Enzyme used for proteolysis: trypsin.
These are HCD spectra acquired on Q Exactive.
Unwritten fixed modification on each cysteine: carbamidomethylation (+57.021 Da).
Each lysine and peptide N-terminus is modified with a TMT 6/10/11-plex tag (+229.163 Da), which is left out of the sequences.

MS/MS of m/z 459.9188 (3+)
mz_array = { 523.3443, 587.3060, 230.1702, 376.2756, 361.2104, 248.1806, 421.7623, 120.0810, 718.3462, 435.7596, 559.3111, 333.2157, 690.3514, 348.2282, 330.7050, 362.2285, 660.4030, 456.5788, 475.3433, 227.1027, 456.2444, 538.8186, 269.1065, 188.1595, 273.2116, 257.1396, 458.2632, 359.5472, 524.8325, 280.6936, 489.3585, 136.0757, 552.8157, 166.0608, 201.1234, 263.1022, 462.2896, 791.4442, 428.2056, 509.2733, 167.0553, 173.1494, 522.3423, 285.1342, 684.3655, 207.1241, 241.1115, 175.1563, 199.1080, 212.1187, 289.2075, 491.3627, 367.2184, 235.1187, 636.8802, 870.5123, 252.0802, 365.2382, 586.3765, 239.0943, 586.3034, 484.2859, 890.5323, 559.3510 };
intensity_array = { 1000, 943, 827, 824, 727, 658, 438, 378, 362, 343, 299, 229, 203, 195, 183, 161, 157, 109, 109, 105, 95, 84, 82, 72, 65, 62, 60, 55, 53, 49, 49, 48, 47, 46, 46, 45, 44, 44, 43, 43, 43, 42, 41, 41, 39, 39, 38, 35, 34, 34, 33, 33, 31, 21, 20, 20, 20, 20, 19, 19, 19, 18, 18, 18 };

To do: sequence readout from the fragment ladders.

Since the precursor at m/z 459.9188 has charge 3+, its neutral mass is 1376.735 Da.

y series, read from the C-terminus, beginning at water plus a proton (19.018):
y1 376.2756: +357.2578 = K(+229.16)
y2 523.3443: +147.0687 = F
y3 660.4030: +137.0587 = H
y4 791.4442: +131.0412 = M
Final y -> MH+: 586.30 = an unresolved gap

The b-ion series, read from the N-terminus, with a start of 1.007 (one proton):
b1 361.2104: +360.2031 = M with the terminal +229.16
b2 458.2632: +97.0528 = P
b3 587.3060: +129.0428 = E
b4 718.3462: +131.0402 = M
Remaining mass between the last b ion and MH+ - H2O: 641.39 = an unresolved gap

It matches MPEMHFK, which is 1376.735 Da by calculation.

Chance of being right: 99%
Assignments: imm. F (120.0810), int PE-CO (199.1080), int PE (227.1027), intact tag (230.1702), int MH-CO (241.1115), int HF-CO (257.1396), int MH (269.1065), int HF (285.1342), y3^2+ (330.7050), a1 (333.2157), b1 (361.2104), y1 (376.2756), b5^2+ (428.2056), b2 (458.2632), y6^2+ (509.2733), y2 (523.3443), a3 (559.3111), b3 (587.3060), y3 (660.4030), a4 (690.3514), b4 (718.3462), y4 (791.4442)